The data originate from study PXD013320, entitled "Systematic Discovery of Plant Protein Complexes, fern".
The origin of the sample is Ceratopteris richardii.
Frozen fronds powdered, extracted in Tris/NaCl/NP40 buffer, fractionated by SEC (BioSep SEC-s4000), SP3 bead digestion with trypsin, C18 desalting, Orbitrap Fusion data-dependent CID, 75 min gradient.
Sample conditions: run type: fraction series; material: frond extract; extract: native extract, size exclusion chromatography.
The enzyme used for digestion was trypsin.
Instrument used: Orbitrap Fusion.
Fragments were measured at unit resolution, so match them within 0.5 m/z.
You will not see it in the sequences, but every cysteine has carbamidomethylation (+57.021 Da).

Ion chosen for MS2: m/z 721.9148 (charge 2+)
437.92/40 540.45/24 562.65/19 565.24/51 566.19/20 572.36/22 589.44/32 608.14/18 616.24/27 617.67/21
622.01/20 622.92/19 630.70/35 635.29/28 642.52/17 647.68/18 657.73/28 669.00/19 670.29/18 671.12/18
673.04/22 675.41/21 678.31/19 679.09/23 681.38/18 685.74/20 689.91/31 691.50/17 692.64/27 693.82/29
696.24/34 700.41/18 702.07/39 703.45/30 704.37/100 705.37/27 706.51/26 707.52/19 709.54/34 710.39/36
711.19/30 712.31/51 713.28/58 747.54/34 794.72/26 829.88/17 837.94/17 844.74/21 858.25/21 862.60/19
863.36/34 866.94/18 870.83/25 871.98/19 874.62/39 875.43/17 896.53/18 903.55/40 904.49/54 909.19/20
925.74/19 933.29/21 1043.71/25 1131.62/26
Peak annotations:
y6	747.54
y8 +GV	903.55
y10 +LD	1131.62
b5	540.45
b9	925.74
parent-H2O++	713.28
Top hit: VLVLDGVTQLTER
Confidence: highly likely, 90%
Modifications: none
Molecular formula: C63H111N17O21
Error: +0.7 ppm
From protein: spermidine synthase (KP509_29G017000, A0A8T2R6P1)
Species: Ceratopteris richardii
Precursor neutral mass: 1441.815 Da